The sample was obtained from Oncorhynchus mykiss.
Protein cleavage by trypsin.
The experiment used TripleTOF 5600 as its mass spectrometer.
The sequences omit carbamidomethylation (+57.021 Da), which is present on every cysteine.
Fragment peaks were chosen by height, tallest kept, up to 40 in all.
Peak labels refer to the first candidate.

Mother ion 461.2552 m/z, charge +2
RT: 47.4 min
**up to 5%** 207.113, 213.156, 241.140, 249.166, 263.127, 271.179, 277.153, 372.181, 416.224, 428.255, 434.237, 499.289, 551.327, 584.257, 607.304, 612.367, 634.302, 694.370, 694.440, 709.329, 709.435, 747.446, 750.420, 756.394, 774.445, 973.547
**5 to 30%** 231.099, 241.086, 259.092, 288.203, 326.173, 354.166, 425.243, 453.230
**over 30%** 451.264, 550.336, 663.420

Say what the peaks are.
  288.203 y2 +LR
  451.264 y3 +Y
  550.336 y4 +V
  663.420 y5 +L
  259.092 b2 +EE
  372.181 b3 +L
  634.302 b5 +VY
  271.179 y2-NH3
  434.237 y3-NH3
  774.445 y6-H2O
  241.086 b2-H2O
  354.166 b3-H2O
  453.230 b4-H2O
  231.099 a2
  277.153 internal-YL

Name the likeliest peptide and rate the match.
EELVYLR (confidence 98%)

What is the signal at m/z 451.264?
m/z 451.264: y3, the last 3 residues (YLR), charge 1+.

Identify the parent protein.
IF rod domain-containing protein (GSONMT00075409001, A0A060WGN8), residues 260 to 266 (not unique: other genes encoding it, 4).

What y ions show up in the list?
y2, y3, y4 and y5.